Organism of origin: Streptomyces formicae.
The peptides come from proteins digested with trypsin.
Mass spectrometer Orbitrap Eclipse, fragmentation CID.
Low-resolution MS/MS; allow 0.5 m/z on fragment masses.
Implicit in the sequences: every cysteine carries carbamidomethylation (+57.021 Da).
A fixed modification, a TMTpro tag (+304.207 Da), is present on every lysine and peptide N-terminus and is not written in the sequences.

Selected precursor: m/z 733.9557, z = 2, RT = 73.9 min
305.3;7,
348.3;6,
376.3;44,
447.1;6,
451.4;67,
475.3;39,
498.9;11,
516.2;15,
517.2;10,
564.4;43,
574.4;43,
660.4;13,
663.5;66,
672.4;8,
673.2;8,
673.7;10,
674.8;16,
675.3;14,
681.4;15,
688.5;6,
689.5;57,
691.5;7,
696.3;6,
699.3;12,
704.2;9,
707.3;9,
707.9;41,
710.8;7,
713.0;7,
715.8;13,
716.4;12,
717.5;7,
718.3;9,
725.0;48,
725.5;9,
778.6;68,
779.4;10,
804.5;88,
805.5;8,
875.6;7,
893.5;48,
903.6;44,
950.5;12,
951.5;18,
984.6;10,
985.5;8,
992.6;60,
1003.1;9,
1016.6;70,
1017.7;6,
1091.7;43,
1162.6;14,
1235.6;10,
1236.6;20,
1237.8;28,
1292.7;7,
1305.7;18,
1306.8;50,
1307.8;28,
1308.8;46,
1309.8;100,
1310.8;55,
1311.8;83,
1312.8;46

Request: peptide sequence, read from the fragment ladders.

Taking the precursor at m/z 733.9557 with its charge of 2+, we get a neutral mass of 1465.897 Da.

Series: y; read from: C-terminus; start: water plus a proton (19.018):
y1 451.4: +432.4 = K(+304.21)
y2 564.4: +113.0 = L/I
y3 663.5: +99.1 = V
y4 778.6: +115.1 = D
y5 893.5: +114.9 = D
y6 992.6: +99.1 = V
y7 1091.7: +99.1 = V
Interval from the last y ion to the full peptide (MH+): 375.2 = A with the terminal +304.21

b-ion ladder, read starting at the N-terminus, from a single proton (1.007):
b1 376.3: +375.3 = A with the terminal +304.21
b2 475.3: +99.0 = V
b3 574.4: +99.1 = V
b4 689.5: +115.1 = D
b5 804.5: +115.0 = D
b6 903.6: +99.1 = V
b7 1016.6: +113.0 = L/I
Beyond the last b ion, up to the whole peptide (MH+, less water): 432.3 = K(+304.21)

The peptide AVVDDVLK is the match, with a theoretical mass of 1465.900 Da. Telling L from I takes more than these masses.

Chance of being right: 99%
Labelled peaks: 451.4 y1, 564.4 y2, 663.5 y3, 778.6 y4, 893.5 y5, 992.6 y6, 1091.7 y7, 376.3 b1, 475.3 b2, 574.4 b3, 689.5 b4, 804.5 b5, 903.6 b6, 1016.6 b7, 348.3 a1, 725.0 precursor-18^2, 779.4 y4 isotope, 805.5 b5 isotope, 1017.7 b7 isotope